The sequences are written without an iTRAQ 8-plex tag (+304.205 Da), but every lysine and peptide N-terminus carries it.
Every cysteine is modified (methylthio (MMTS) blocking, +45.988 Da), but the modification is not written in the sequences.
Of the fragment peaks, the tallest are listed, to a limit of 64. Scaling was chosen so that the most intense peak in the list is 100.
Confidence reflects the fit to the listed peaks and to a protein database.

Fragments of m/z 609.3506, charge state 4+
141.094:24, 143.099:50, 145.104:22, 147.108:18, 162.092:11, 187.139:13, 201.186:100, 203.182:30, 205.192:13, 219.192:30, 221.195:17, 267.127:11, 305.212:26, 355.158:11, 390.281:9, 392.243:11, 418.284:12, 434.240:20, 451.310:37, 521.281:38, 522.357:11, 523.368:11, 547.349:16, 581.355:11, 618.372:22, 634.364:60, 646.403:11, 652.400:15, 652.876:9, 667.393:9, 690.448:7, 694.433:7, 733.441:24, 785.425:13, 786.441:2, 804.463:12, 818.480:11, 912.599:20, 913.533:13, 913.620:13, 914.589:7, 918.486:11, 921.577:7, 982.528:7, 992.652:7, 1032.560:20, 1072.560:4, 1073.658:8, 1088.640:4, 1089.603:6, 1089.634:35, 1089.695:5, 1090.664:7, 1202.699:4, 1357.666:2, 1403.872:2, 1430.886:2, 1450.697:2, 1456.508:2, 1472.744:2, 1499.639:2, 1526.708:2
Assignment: SELVANNVTLPAGEQRK
Est. probability: 99%
Elemental formula: C91[13C]14H180N30[15N]2O33; Explained intensity: 29%; Bonds covered: 9 of 16; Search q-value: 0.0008; From protein: Lamina-associated polypeptide 2, isoform alpha (TMPO, P42166); Protein positions: 18-34; Organism: Homo sapiens; Precursor neutral mass: 2433.373 Da; Residues whose order the peaks leave open: V8-T9, P11-R16
Peak identities: 305.21 tag ion; 355.16 int(PAGE); 392.24 b1; 451.31 y1; 521.28 b2; 634.36 b3; 733.44 b4; 804.46 b5; 1032.56 b7; 1089.63 y7; 1202.70 y8

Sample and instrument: Source species: Homo sapiens. Conditions of this sample: strain: Calu-3; material: cells. Proteins were subjected to digestion with trypsin. MS used: TripleTOF 5600.